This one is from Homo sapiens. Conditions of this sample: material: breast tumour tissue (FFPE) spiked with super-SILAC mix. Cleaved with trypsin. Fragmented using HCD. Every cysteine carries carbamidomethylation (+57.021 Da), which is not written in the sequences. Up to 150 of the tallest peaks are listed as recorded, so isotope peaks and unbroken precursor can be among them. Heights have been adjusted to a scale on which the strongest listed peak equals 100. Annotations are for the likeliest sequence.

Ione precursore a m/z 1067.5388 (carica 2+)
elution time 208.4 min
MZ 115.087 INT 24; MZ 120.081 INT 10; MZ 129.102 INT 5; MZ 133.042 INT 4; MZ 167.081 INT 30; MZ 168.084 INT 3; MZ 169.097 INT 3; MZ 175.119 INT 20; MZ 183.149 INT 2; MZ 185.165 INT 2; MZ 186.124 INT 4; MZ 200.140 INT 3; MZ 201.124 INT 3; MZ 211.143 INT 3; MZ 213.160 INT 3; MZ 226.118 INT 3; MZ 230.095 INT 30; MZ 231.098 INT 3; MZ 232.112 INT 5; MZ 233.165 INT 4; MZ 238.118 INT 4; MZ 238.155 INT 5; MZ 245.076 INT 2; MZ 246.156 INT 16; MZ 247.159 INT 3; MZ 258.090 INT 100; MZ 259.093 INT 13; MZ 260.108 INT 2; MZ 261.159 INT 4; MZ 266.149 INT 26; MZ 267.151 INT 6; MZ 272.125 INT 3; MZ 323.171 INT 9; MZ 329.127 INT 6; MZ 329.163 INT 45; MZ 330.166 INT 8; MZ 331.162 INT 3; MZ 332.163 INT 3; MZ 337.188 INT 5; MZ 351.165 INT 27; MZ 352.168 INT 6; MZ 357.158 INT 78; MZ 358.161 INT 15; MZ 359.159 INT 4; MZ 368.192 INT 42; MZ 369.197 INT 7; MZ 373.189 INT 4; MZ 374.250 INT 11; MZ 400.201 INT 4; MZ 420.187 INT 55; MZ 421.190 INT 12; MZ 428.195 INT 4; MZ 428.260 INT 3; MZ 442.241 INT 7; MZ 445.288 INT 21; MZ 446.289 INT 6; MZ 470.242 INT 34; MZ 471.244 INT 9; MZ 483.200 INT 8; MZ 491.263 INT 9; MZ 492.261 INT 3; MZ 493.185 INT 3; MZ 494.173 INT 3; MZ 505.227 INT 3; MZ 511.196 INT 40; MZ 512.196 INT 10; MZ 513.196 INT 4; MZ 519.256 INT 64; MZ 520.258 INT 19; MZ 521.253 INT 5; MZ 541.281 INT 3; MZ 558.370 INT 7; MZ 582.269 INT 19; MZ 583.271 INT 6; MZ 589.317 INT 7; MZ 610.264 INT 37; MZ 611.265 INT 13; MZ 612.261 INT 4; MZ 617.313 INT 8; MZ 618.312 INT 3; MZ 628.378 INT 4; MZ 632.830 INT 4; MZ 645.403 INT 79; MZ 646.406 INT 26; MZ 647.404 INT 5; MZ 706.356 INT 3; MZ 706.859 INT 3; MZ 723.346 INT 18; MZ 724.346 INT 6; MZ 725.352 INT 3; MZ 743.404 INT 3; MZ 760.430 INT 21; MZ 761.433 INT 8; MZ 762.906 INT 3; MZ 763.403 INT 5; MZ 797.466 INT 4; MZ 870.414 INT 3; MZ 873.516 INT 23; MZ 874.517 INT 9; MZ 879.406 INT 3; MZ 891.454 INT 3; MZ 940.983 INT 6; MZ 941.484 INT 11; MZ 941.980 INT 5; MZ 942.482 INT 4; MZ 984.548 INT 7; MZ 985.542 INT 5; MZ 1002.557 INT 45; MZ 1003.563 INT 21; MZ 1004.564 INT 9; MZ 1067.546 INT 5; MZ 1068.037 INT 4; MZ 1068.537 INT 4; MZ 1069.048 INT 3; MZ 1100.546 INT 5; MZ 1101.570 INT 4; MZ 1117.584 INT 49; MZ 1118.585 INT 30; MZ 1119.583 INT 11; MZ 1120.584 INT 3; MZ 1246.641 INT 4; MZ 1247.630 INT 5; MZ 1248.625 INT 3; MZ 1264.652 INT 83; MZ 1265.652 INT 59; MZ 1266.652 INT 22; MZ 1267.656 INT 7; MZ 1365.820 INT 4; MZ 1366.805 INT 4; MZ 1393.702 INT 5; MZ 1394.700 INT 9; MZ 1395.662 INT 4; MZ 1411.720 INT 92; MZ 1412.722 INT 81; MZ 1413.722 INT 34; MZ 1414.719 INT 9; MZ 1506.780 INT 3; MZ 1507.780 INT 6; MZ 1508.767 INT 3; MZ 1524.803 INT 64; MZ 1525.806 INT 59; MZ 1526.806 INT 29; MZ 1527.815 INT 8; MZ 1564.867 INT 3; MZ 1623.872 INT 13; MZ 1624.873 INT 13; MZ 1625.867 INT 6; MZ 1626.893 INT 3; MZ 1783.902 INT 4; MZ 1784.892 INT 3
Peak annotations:
258.090,PC internal
1411.720,y12
1264.652,y11
1412.722,y12 iso1
645.403,y6
357.158,PCV internal
1524.803,y13
1265.652,y11 iso1
1525.806,y13 iso1
1117.584,y10
1002.557,y9
511.196,b5
610.264,b6
1413.722,y12 iso2
470.242,PCVL internal
1118.585,y10 iso1
230.095,PC-CO internal
1526.806,y13 iso2
351.165,b4
646.406,y6 iso1
873.516,y8
1266.652,y11 iso2
1003.563,y9 iso1
445.288,y4
760.430,y7
175.119,y1
520.258,CVLF internal
582.269,a6
723.346,b7
246.156,y2
358.161,DEL internal
1624.873,y14 iso1
611.265,b6 iso1
1623.872,y14
259.093,PC internal iso1
374.250,y3
941.484,y16^2+ iso1
1119.583,y10 iso2
512.196,b5 iso1
120.081,Imm-F
1414.719,y12 iso3
1004.564,y9 iso2
1394.700,y12-NH3
874.517,y8 iso1
323.171,a4
471.244,PCVL internal iso1
483.200,a5
1527.815,y13 iso3
761.433,y7 iso1
617.313,PCVLF internal
1267.656,y11 iso3
558.370,y5
984.548,y9-H2O
724.346,b7 iso1
940.983,y16^2+
1625.867,y14 iso2
329.127,APC internal
583.271,a6 iso1
352.168,b4 iso1
1507.780,y13-NH3
446.289,y4 iso1
1393.702,y12-H2O
647.404,y6 iso2
1247.630,y11-NH3
985.542,y9-H2O iso1
941.980,y16^2+ iso2
232.112,CV-CO internal
763.403,y13^2+ iso1
133.042,Imm-C(cam)
628.378,y6-NH3
1246.641,y11-H2O
513.196,b5 iso2
942.482,y16^2+ iso3
428.195,APCV internal
1783.902,y15
632.830,y11^2+
261.159,LF internal
233.165,LF-CO internal
373.189,CVL internal
762.906,y13^2+
494.173,b5-NH3
200.140,AK internal
169.097,AP internal
1784.892,y15 iso1
725.352,b7 iso2
1506.780,y13-H2O
201.124,SI internal
428.260,y4-NH3
505.227,FDEL internal
1248.625,y11-NH3 iso1
231.098,PC-CO internal iso1
226.118,a3
618.312,PCVLF internal iso1
743.404,y7-NH3
213.160,VL internal
247.159,y2 iso1
493.185,b5-H2O
870.414,b8
1120.584,y10 iso3
245.076,DE internal
260.108,CV internal
185.165,VL-CO internal
Candidate sequences: {"(pyro)-QAAPCVLFFDELDSIAKAR": "very strong, 99%"}
Molecular formula: C96H148N24O29S | Matched intensity: 78% | Bonds covered: 16 of 18 | Source protein: Transitional endoplasmic reticulum ATPase (VCP, P55072) | Location: 568-586 | Organism: Homo sapiens | Precursor neutral mass: 2133.063 Da | Order not fixed by the main ion series: Q1-A3